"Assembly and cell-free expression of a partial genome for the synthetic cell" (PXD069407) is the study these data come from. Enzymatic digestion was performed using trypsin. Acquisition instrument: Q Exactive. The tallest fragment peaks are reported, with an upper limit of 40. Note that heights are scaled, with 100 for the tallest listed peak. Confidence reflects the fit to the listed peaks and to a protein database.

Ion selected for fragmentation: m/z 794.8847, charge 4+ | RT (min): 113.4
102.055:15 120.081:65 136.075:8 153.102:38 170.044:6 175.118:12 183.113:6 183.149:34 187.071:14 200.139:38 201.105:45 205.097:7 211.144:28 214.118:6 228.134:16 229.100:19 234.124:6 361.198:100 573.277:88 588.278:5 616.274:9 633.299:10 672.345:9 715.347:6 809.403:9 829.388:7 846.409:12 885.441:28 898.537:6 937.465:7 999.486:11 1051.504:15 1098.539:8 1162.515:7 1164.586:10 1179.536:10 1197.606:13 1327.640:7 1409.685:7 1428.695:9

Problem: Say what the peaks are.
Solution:
ion	m/z
y1 +R	175.118
y2 +W	361.198
y4 +PD	573.277
y5 +V	672.345
y6 +H	809.403
y7 +Q	937.465
y8 +N	1051.504
y9 +L	1164.586
y10 +Y	1327.640
y11 +T	1428.695
y14++ +PLM	885.441
y16++ +PM	999.486
b2 +NL	228.134
b6	633.299
b8 +VN	846.409
b11 +FGE	1179.536
b6-NH3	616.274
b8-NH3	829.388
b11-NH3	1162.515
a2	200.139
int(PL-CO)	183.149
int(GE)	187.071
int(PM-CO)	201.105
int(FG)	205.097
int(PL)	211.144
int(VN)	214.118
int(PM)	229.100
imm(E)	102.055
imm(F)	120.081
imm(Y)	136.075

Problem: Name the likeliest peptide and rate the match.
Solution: NLGQGYVNFGEPMPLMTYLNQHVPDWR (99%)

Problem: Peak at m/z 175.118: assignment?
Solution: The ion at m/z 175.118 is y1, corresponding to the last residue (R), charge 1+.

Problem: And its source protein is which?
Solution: Glycerol-3-phosphate acyltransferase (plsB, P58130, Escherichia coli), residues 461 to 487.

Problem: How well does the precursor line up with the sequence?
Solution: The error is +2.8 ppm relative to the theoretical m/z of 794.8825.